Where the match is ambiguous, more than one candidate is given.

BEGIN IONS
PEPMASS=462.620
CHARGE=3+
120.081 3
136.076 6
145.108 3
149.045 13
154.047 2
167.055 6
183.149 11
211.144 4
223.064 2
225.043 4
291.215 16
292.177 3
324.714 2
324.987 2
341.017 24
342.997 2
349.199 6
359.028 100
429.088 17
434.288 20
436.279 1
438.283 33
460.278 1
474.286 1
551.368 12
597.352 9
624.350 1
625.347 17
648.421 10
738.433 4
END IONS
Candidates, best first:
- (itraq4)-FGLYLPLFK(itraq4): 99%
Mods: an iTRAQ 4-plex tag on the N-terminus and an iTRAQ 4-plex tag on K9 | Elemental formula: C66[13C]6H108N12[15N]2O13 | Calculated monoisotopic mass: 1384.8362 Da | Bonds covered: 7 of 8 | Source protein: Electrogenic aspartate/glutamate antiporter SLC25A13, mitochondrial (Slc25a13, Q9QXX4) | Location: 655-663 | Taxon: Mus musculus | Neutral mass: 1384.838 Da
Peak assignments: y2 438.283; a3 434.288; b4 625.347; y1 291.215; y3 551.368; y4 648.421; a4 597.352; Y immonium 136.076; b2 349.199; b5 738.433; b1 292.177; intact tag 145.108; F immonium 120.081; y4^2+ 324.714

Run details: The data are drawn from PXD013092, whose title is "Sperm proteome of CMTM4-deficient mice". The sample was obtained from Mus musculus. Sample conditions: material: sperm; itraq mix: Cmtm4 knockout and wild type. Protease for the digest: trypsin. Instrument: Q Exactive.